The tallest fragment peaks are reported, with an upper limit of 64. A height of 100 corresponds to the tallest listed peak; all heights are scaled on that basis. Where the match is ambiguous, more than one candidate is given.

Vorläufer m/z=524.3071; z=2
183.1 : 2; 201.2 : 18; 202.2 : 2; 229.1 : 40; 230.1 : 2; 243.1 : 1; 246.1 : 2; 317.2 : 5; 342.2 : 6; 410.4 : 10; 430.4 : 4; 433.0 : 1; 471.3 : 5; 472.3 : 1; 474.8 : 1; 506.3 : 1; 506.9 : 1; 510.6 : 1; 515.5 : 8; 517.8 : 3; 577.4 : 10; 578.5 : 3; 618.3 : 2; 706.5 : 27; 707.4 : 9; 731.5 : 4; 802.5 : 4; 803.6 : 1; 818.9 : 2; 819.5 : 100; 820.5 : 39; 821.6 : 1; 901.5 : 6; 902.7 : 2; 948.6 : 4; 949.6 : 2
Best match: VEIEFIAVK
Posterior probability: 99%
PTMs: none
Molecular formula: C50H82N10O14
Mass error: -1.5 ppm
Matched intensity: 93%
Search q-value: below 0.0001
From protein: Reactive intermediate/imine deaminase (B2M23_18290, A0AAC9W4I6)
Residues: 116-124
Order taken from the database: none
Peaks accounted for: a2 (201.2); b2 (229.1); y2 (246.1); y3 (317.2); b3 (342.2); y7^2+ (410.4); y4 (430.4); b4 (471.3); b4 13C (472.3); prec-H2O^2+ (515.5); y5 (577.4); y5 13C (578.5); b5 (618.3); y6 (706.5); y6 13C (707.4); b6 (731.5); y7 (819.5); y7 13C (820.5); b8 (901.5); b8 13C (902.7); y8 (948.6); y8 13C (949.6)

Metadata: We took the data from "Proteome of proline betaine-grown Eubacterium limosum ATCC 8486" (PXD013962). The sample is from Eubacterium limosum. The sample: strain: ATCC 8486; material: cells; medium: defined medium with 50 mM proline betaine; treatment: growth substrate proline betaine. Proteolysis was carried out with trypsin. Measured on Orbitrap Fusion. Fragment tolerance: 0.5 m/z.